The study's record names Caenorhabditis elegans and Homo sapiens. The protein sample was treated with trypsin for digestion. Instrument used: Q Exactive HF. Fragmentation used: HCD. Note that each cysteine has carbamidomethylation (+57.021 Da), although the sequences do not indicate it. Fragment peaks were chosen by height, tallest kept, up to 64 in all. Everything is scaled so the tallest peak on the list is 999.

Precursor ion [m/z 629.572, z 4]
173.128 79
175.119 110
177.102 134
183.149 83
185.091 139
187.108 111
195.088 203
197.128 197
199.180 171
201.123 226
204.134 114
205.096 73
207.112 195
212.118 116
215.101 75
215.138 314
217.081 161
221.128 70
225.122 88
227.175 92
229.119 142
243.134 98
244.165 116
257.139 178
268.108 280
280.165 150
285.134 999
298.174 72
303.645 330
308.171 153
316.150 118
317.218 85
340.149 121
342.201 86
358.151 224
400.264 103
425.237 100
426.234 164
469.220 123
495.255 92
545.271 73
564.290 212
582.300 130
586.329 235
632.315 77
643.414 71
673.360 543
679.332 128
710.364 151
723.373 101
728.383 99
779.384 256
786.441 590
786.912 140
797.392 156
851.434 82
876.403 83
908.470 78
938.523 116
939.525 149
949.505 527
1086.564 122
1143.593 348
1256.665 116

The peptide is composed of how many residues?
22 residues.

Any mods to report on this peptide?
No, nothing to report.

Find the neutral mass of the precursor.
2514.259 Da, calculated as (m/z − 1.00728) × 4.

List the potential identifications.
FHPSIQSFTDVIGHYISGERPK
Probability correct: 99%

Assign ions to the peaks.
244.17: y2, 400.26: y3, 586.33: y5, 673.36: y6, 225.12: y6+++, 786.44: y7, 949.51: y8, 1086.56: y9, 1143.59: y10, 1256.67: y11, 285.13: b2, 469.22: b4, 582.30: b5, 710.36: b6, 797.39: b7, 851.43: y15-NH3++, 564.29: b5-H2O, 779.38: b7-H2O, 257.14: a2, 173.13: int. SI-CO, 185.09: int. PS, 187.11: int. DV-CO, 195.09: int. GH, 201.12: int. SI, 215.10: int. DV, 217.08: int. TD, 280.17: int. PSI-H2O, 298.17: int. PSI, 308.17: int. IGH, 316.15: int. TDV, 358.15: int. GHY, 426.23: int. PSIQ

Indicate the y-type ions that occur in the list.
y2, y3, y5, y6, y7, y8, y9, y10 and y11.

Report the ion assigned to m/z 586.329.
Ion: y5. m/z: 586.329. Corresponds to the last 5 residues (GERPK), charge 1+.